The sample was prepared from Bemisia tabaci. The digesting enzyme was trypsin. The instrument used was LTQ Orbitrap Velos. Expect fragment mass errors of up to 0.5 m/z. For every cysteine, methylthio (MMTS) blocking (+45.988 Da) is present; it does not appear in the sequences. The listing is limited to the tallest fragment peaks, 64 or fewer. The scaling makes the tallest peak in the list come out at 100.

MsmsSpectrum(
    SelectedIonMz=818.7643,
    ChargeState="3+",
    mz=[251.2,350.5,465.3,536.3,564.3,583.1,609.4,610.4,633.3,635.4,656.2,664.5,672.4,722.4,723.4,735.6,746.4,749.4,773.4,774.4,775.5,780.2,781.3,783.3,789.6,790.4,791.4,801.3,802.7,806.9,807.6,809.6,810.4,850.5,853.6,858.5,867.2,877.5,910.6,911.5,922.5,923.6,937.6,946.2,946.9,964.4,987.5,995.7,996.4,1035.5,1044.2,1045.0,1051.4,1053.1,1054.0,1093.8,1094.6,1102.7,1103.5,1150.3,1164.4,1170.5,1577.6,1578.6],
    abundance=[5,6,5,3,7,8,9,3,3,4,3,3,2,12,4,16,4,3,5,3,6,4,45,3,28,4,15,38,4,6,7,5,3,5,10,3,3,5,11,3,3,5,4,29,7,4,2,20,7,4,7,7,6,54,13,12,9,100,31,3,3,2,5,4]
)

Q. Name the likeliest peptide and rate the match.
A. IHVDVANKPSNDEANKITFSVR
Confidence: very strong
Also possible: n/a

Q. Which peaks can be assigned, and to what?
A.
  251.2 b(2)
  465.3 b(4)
  564.3 b(5)
  583.1 y(10)++
  609.4 y(5)
  610.4 y(5) isotope
  635.4 b(6)
  722.4 y(6)
  723.4 y(6) isotope
  735.6 y(20)+++
  749.4 b(7)
  781.3 y(21)+++
  789.6 y(14)++
  850.5 y(7)
  853.6 y(15)++
  867.2 b(16)++
  877.5 b(8)
  910.6 y(16)++
  923.6 b(17)++
  946.2 y(17)++
  964.4 y(8)
  995.7 y(18)++
  1035.5 y(9)
  1053.1 y(19)++
  1093.8 y(20)-H2O++
  1102.7 y(20)++

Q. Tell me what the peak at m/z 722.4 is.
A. mz=722.4; ion=y(6); description=the last 6 residues (ITFSVR), charge 1+

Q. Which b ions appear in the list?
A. b2, b4, b5, b6, b7, b8, b16 and b17.

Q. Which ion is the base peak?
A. m/z 1102.7 represents y(20)++, namely the last 20 residues (VDVANKPSNDEANKITFSVR), charge 2+.